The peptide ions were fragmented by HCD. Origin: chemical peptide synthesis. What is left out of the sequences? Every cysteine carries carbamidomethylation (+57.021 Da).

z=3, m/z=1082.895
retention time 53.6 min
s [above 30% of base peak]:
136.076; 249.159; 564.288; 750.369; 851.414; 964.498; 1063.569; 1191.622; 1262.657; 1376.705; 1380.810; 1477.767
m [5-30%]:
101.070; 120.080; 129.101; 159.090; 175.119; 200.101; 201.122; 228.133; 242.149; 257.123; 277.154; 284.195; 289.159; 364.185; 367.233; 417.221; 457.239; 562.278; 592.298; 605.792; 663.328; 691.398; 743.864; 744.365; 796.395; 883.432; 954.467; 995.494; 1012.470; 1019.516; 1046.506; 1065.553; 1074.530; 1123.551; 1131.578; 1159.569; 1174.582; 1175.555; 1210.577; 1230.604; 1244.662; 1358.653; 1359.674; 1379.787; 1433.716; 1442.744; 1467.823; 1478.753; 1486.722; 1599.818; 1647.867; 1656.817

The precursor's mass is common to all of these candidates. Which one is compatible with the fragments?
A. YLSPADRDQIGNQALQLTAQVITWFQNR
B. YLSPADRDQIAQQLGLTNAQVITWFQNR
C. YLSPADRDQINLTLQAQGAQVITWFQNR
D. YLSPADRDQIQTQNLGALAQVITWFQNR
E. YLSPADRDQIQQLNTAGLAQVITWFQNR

B; YLSPADRDQIAQQLGLTNAQVITWFQNR. How many b and y ions does each candidate match? 14 for A, 23 for B, 15 for C, 14 for D and 14 for E.

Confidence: secure, 99%
What each peak is: y1 +R = 175.119 | y2 +N = 289.159 | y3 +Q = 417.221 | y4 +F = 564.288 | y5 +W = 750.369 | y6 +T = 851.414 | y7 +I = 964.498 | y8 +V = 1063.569 | y9 +Q = 1191.622 | y10 +A = 1262.657 | y11 +N = 1376.705 | y12 +T = 1477.767 | y14 +GL = 1647.867 | b2 +YL = 277.154 | b3 +S = 364.185 | b9 = 1046.506 | b10 +I = 1159.569 | b11 +A = 1230.604 | b12 +Q = 1358.653 | b13 +Q = 1486.722 | b13++ = 743.864 | b14 +L = 1599.818 | b15 +G = 1656.817 | y9-NH3 = 1174.582 | y10-H2O = 1244.662 | y11-NH3 = 1359.674 | y25-NH3++ = 1433.716 | b19-H2O++ = 1019.516 | a2 = 249.159 | a10 = 1131.578 | internal-AQ = 200.101 | internal-LS = 201.122 | internal-QV = 228.133 | internal-QI = 242.149 | internal-QQ = 257.123 | internal-LGL = 284.195 | imm. Q = 101.070 | imm. F = 120.080 | imm. Y = 136.076 | imm. W = 159.090 | b13++ M+1 = 744.365